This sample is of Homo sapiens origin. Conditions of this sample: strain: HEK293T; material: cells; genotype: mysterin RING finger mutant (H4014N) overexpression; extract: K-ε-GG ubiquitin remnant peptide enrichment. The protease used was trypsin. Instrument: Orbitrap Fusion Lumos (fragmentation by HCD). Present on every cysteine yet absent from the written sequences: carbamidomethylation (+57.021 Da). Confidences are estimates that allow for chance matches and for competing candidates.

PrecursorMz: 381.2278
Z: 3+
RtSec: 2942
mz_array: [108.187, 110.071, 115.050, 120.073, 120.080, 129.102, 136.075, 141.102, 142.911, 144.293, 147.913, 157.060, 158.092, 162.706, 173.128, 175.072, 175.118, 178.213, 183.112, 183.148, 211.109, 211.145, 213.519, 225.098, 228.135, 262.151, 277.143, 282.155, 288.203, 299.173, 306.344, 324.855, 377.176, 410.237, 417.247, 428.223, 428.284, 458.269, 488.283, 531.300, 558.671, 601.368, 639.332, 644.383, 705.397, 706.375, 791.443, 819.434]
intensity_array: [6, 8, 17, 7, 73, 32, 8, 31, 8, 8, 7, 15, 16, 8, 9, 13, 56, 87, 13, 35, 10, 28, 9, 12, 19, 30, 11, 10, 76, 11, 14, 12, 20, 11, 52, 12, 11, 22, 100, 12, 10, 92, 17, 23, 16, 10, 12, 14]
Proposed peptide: LNAK(+114.04)LAELR
Confidence: near certain, 99%
PTMs: a diglycine remnant of ubiquitin on K4
Mass error: +0.1 ppm
Matched intensity: 42%
Backbone bonds with an ion: 7 of 8
Organism: Homo sapiens
Measured neutral mass: 1140.662 Da
Stretches of unproven order: L1-N2
Ion assignments:
y1-NH3: 158.09
y1: 175.12
b2-NH3: 211.11
b2: 228.14
b4-H2O²⁺: 262.15
y2: 288.20
b3: 299.17
y3: 417.25
int. NAK(+114.04): 428.22
y4: 488.28
y5: 601.37